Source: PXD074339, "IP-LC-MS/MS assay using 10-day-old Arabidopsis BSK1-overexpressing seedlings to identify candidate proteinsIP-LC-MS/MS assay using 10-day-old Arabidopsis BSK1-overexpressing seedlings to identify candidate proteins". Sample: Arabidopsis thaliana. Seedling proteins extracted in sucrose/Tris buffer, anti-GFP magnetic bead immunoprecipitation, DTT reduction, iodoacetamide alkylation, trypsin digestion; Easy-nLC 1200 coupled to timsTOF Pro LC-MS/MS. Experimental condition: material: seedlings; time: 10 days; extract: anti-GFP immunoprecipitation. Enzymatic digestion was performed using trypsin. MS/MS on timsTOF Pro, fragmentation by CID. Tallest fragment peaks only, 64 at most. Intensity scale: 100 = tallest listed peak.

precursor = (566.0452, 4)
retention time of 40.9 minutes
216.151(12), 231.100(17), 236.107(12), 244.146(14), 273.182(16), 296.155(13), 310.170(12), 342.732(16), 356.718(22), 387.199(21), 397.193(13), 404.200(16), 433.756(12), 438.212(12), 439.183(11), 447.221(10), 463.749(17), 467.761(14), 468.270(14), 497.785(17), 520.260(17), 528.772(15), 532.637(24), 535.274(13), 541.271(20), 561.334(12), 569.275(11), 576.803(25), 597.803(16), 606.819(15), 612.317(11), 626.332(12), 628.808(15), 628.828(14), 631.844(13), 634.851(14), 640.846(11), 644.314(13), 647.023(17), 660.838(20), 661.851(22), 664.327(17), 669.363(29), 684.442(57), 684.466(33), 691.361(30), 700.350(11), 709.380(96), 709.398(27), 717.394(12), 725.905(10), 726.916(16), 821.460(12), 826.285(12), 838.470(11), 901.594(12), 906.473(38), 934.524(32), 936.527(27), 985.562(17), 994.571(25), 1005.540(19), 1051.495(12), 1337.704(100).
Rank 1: HWMLDKLGGAFAPKPSSGPHK
Probability correct: 90%
Competing matches: none
Chemical formula: C104H157N29O26S; Monoisotopic mass: 2260.1575 Da; Error: -2.6 ppm; Neutral mass: 2260.152 Da; Residues the ladder does not order: H1-K6, G9-A10, P13-K14, S16-K21
Explained peaks:
296.155: a2
397.193: b6-H2O^2+
467.761: y9^2+
576.803: y11^2+
612.317: y6
628.808: b11^2+
631.844: y13-H2O^2+
640.846: y13^2+
660.838: y14-NH3^2+
664.327: b12^2+
669.363: y14^2+
691.361: y7-H2O
709.380: y7
717.394: y15-NH3^2+
725.905: y15^2+
838.470: y17-H2O^2+
906.473: b7-H2O
934.524: y9
1005.540: y10
1337.704: y14